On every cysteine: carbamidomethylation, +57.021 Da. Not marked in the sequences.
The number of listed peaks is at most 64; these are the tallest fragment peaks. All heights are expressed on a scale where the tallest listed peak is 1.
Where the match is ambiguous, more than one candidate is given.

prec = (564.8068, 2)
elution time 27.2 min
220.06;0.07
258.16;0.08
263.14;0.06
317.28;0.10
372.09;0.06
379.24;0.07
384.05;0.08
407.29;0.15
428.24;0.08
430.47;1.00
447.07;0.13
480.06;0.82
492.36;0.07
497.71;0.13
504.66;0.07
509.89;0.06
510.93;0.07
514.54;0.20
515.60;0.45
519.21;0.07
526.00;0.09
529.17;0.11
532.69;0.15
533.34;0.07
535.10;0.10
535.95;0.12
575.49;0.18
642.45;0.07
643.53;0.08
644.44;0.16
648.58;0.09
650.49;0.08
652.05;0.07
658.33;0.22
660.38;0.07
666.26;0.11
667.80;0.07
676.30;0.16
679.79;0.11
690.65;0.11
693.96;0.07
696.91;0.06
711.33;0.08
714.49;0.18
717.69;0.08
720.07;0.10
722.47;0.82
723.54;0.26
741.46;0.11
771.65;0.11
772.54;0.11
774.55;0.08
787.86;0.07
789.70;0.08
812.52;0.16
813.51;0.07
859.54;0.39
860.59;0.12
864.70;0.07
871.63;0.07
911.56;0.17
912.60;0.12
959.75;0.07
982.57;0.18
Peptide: VAVHFEEVAK
Chance of being right: 99%
Chemical formula: C52H81N13O15; Calculated mass: 1127.5975 Da; Backbone bonds with an ion: 8 of 9; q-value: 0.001; From protein: Afamin (AFM, P43652); Organism: Homo sapiens; Residues whose order the peaks leave open: none
Annotation: 430.47 -> y7^2+, 480.06 -> y8^2+, 722.47 -> y6, 515.60 -> y9^2+, 859.54 -> y7, 723.54 -> y6 isotope, 575.49 -> y5, 982.57 -> b9, 911.56 -> b8, 812.52 -> b7, 407.29 -> b4, 860.59 -> y7 isotope, 912.60 -> b8 isotope, 317.28 -> y3, 428.24 -> y4-H2O, 813.51 -> b7 isotope, 379.24 -> a4

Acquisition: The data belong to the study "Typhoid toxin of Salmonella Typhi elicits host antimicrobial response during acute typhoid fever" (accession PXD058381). The sample is from Homo sapiens. Recorded for this sample: material: blood plasma, immunodepleted of 14 abundant proteins. The protease here was trypsin. Acquisition details: instrument LTQ Orbitrap Elite, fragmentation CID. The fragment scans are low resolution (about ±0.5 m/z).